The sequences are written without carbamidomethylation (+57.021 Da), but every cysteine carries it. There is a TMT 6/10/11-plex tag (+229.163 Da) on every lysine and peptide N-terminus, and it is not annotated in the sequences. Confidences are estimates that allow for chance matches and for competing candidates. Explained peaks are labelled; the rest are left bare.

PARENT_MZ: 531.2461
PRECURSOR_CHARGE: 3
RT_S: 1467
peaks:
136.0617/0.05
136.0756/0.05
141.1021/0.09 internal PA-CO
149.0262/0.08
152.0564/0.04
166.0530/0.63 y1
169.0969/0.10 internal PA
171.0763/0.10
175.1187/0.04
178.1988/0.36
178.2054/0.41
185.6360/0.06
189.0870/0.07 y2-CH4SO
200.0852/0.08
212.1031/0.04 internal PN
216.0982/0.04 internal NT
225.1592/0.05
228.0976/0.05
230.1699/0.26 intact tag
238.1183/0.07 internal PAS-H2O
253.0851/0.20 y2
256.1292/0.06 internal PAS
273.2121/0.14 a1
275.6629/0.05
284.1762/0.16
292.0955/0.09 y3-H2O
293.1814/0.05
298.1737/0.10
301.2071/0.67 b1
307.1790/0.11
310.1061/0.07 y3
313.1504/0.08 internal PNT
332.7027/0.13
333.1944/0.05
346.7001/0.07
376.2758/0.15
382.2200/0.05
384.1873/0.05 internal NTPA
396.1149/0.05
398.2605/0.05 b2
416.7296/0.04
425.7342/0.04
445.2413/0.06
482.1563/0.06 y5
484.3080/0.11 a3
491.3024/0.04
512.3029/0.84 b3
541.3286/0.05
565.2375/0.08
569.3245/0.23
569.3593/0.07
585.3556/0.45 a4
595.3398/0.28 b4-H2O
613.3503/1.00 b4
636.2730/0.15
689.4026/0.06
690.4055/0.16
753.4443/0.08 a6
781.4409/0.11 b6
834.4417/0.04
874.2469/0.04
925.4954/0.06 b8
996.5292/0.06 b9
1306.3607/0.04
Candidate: APNTPASGANGDGSM[Oxidation]
How sure: 99%
Chemical formula: C60[13C]4H103N18[15N]O26S; Calculated monoisotopic mass: 1590.7147 Da; Precursor mass error: +1.1 ppm; Intensity explained: 63%; Cleavages seen: 11 of 14; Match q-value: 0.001; Protein's organism: Achromobacter lyticus; Cleavage: one end was not made by the enzyme; Residues whose order the peaks leave open: P5-A6, S7-G8, G11-D12

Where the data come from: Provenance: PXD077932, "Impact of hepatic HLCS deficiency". The sample was obtained from Mus musculus. Sample details: run type: fraction series; material: liver; genotype: Hlcs floxed; time: 24 h fasted; tmt mix: eGFP-injected control and iCre-injected Hlcs liver knockout; fraction: 18. Digested with trypsin. The instrument in this experiment was Orbitrap Fusion Lumos; ions were fragmented by HCD.